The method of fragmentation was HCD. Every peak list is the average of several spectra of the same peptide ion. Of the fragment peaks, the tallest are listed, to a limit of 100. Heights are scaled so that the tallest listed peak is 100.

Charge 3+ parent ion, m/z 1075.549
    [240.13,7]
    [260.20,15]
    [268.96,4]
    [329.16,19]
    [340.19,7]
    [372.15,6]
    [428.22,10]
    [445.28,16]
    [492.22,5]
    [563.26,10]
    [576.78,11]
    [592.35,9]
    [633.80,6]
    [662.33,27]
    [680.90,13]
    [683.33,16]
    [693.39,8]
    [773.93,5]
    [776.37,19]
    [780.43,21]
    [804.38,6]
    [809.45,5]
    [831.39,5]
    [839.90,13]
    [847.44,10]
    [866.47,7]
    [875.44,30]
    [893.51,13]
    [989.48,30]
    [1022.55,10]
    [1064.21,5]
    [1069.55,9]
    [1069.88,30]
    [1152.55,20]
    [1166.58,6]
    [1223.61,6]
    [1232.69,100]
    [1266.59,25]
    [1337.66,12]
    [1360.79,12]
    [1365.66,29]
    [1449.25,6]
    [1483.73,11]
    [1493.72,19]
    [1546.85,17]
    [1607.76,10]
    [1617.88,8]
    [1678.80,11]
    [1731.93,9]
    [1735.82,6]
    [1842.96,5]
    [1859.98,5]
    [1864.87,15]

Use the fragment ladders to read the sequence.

Precursor (3+) at m/z 1075.549: neutral mass 3223.625 Da.

Stepping through the y ions from the C-terminus, beginning from water plus a proton (19.018):
y2 260.20: +241.18 = a gap that could be K + L/I
y4 445.28: +185.08 = a gap that could be A + N, or G + Q
y5 592.35: +147.07 = F
y6 693.39: +101.04 = T
y7 780.43: +87.04 = S
y8 893.51: +113.08 = L/I
y9 1022.55: +129.04 = E
y11 1232.69: +210.14 = a gap that could be L/I + P
y12 1360.79: +128.10 = K
y 1546.85: +186.06 = a gap that could be W, or A + D, or E + G
y 1617.88: +71.03 = A
y 1731.93: +114.05 = N
y 1859.98: +128.05 = Q
From the final y ion to the whole peptide (MH+): 1364.65 = an unassigned stretch

b series, read from the N-terminus, beginning at a proton (1.007):
b 329.16: +328.15 = an unassigned stretch
b 492.22: +163.06 = Y
b 563.26: +71.04 = A
b 662.33: +99.07 = V
b 776.37: +114.04 = N
b 875.44: +99.07 = V
b 989.48: +114.04 = N
b 1152.55: +163.07 = Y
b 1266.59: +114.04 = N
b 1365.66: +99.07 = V
b 1493.72: +128.06 = Q
b 1607.76: +114.04 = N
b 1678.80: +71.04 = A
b 1735.82: +57.02 = G
b 1864.87: +129.05 = E

These singly charged ions give only part of the sequence: <gap 328.15>YAVNVNYNVQNAGEK<gap 210.14>ELSTF<gap 185.08><gap 241.18>. Any L could be I.

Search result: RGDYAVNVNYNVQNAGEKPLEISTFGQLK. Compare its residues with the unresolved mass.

328.15 = RGD (calculated 328.150)
210.14 = PL (calculated 210.137)
185.08 = GQ (calculated 185.080)
241.18 = LK (calculated 241.179)
Peptide mass: 3223.626 Da (calculated).

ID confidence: 99%
Fragment assignments: {"y2+": 260.20, "y4+": 445.28, "y5+": 592.35, "y6+": 693.39, "y7+": 780.43, "y8+": 893.51, "y9+": 1022.55, "y11+": 1232.69, "y12+": 1360.79, "y12++": 680.90, "y14+": 1546.85, "y14++": 773.93, "y15+": 1617.88, "y15++": 809.45, "y16+": 1731.93, "y16++": 866.47, "y17+": 1859.98, "b3+": 329.16, "b4+": 492.22, "b5+": 563.26, "b6+": 662.33, "b7+": 776.37, "b8+": 875.44, "b9+": 989.48, "b10+": 1152.55, "b10++": 576.78, "b11+": 1266.59, "b11++": 633.80, "b12+": 1365.66, "b12++": 683.33, "b13+": 1493.72, "b14+": 1607.76, "b14++": 804.38, "b15+": 1678.80, "b15++": 839.90, "b16+": 1735.82, "b17+": 1864.87, "b21++": 1166.58, "y17-NH3+": 1842.96, "b15-NH3++": 831.39, "a8+": 847.44, "a12+": 1337.66, "parent-H2O+++": 1069.55, "parent-NH3+++": 1069.88, "internal-PLE": 340.19, "internal-NAGE": 372.15}